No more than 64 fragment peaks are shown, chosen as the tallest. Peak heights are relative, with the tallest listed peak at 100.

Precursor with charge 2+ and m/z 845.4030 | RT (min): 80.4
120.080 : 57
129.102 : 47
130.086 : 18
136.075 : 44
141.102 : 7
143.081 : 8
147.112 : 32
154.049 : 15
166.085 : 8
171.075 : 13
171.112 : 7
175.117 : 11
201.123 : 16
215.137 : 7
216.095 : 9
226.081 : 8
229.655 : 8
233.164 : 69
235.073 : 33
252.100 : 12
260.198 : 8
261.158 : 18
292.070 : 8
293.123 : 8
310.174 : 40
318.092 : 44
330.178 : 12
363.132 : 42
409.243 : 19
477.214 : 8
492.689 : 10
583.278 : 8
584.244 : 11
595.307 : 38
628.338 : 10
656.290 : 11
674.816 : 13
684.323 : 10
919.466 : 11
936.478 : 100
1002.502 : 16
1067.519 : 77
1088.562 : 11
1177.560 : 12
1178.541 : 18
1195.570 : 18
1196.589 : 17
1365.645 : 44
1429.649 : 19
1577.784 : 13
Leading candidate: FISM[Oxidation]QMGGNLGEVYK
Chance of being right: 99%
Mods: oxidation on M4
Calculated monoisotopic mass: 1688.7902 Da
Precursor error: +0.7 ppm
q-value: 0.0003
Fragment matches:
- 120.080: Imm-F
- 129.102: y1-H2O
- 130.086: y1-NH3
- 136.075: Imm-Y
- 147.112: y1
- 171.112: int. LG
- 201.123: int. IS
- 233.164: a2
- 235.073: int. SM[Oxidation]
- 261.158: b2
- 310.174: y2
- 330.178: b3-H2O
- 363.132: int. SM[Oxidation]Q
- 409.243: y3
- 477.214: b4-H2O
- 595.307: y5
- 919.466: y9-NH3
- 936.478: y9
- 1067.519: y10
- 1177.560: y11-H2O
- 1178.541: y11-NH3
- 1195.570: y11
- 1365.645: y13-CH4SO
- 1429.649: y13

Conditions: The sample was prepared from Mytilus edulis. Conditions of this sample: material: digestive gland mitochondria; extract: phosphoprotein enrichment; treatment: hypoxia-reoxygenation (10 min anoxia, 15 min reoxygenation). Proteolytic enzyme: trypsin. Analysis was carried out on Q Exactive.